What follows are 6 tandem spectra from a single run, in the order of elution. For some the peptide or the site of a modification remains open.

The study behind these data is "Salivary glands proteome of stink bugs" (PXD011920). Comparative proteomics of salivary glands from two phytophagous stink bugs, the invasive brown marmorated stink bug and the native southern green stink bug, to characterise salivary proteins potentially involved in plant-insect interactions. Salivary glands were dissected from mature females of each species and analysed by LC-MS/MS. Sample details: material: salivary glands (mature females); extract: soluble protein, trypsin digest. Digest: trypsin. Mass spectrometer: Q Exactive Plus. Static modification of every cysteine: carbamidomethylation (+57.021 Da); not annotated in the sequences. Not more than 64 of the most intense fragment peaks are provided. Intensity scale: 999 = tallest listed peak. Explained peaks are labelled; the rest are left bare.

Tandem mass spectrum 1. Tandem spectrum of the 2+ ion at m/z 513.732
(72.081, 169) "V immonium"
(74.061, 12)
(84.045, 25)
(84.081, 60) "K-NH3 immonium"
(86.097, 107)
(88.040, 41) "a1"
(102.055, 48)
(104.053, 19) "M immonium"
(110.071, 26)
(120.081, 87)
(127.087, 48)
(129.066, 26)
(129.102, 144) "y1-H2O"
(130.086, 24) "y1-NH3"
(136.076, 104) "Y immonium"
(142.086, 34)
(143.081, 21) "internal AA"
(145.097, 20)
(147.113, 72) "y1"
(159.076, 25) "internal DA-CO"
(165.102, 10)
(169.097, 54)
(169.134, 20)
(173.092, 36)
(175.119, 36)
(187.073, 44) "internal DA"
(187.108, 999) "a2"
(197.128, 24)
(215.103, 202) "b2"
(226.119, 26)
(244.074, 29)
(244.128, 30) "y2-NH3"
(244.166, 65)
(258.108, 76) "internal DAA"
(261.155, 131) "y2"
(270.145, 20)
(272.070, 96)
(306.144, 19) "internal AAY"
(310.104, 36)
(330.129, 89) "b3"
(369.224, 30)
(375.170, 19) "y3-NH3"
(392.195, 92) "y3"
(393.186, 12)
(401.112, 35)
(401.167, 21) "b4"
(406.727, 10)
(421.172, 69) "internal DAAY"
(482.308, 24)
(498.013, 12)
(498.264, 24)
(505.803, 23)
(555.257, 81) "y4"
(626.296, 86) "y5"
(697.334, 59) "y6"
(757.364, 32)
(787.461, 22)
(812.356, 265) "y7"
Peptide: DVDAAYMNK
ID confidence: 98%
Other possibilities: none found

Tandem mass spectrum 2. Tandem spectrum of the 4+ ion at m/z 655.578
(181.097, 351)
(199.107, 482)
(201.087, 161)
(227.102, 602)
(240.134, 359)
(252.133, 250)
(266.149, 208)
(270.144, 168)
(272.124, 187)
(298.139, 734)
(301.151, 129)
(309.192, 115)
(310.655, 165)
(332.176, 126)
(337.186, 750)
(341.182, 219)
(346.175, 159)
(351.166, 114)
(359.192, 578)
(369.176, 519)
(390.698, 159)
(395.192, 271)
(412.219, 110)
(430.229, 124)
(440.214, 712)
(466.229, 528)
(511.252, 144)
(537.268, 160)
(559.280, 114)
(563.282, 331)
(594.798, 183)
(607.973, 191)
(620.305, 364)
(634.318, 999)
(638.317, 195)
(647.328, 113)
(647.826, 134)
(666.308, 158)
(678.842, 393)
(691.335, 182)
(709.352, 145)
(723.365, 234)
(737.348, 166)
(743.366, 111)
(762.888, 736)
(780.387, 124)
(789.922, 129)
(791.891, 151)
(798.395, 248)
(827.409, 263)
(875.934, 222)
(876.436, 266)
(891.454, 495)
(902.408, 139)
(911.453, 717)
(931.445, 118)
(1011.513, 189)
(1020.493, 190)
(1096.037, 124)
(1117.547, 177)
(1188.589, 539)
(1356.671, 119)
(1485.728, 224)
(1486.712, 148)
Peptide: no reliable match

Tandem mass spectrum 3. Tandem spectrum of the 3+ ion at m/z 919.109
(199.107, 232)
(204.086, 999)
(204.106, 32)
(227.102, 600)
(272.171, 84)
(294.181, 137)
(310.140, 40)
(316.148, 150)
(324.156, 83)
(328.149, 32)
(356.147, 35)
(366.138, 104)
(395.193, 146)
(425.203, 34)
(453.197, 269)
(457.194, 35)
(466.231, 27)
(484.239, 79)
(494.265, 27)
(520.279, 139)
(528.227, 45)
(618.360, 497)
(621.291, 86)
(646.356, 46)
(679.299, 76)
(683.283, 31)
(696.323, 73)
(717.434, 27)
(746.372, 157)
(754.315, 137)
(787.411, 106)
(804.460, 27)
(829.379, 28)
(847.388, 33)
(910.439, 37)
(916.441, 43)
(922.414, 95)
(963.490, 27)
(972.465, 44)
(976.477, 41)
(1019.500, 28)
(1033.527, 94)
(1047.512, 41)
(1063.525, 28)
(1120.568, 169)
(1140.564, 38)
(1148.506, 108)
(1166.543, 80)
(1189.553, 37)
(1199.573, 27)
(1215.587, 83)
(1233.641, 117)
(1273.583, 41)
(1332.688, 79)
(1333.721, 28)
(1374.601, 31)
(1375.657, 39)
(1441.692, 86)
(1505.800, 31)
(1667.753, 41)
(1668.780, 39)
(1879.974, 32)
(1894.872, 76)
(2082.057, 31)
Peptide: no confident match

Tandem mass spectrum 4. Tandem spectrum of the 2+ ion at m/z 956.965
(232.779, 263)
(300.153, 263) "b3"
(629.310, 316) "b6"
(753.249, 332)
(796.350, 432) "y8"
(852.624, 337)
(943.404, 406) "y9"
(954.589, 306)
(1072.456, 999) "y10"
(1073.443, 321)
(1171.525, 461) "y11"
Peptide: DALTDLLVEFGTDDGGFK
ID confidence: 90%
Other possibilities: none found

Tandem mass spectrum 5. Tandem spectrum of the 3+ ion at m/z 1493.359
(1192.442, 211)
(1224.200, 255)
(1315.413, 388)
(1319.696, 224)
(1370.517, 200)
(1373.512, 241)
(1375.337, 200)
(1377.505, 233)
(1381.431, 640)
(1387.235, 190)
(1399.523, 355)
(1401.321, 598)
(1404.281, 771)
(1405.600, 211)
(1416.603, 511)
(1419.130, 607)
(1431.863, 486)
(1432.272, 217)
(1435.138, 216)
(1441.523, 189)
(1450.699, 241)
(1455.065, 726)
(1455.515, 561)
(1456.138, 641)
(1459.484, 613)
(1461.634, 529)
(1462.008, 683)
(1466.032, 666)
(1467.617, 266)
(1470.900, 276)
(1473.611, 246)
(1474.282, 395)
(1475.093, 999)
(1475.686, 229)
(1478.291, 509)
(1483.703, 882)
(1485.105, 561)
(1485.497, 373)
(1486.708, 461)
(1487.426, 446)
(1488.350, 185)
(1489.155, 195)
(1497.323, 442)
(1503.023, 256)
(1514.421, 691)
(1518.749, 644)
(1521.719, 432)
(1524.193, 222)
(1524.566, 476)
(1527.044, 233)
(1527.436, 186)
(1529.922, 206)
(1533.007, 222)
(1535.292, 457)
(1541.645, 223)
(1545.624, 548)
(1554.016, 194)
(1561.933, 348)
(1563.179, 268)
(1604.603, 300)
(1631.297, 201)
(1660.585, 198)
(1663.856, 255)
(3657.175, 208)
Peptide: unknown

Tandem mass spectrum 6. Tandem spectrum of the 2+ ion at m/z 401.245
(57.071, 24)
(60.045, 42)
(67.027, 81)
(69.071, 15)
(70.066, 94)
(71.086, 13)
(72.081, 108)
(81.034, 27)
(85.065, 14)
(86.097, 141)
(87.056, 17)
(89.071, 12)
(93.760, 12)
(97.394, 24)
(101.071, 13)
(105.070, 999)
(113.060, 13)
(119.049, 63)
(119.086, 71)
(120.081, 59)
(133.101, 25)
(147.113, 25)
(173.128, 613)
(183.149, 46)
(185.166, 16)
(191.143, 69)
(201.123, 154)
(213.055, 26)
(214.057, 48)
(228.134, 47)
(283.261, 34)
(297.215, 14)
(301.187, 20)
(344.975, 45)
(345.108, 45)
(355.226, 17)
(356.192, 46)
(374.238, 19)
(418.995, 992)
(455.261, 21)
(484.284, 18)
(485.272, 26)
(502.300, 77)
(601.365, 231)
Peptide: not identified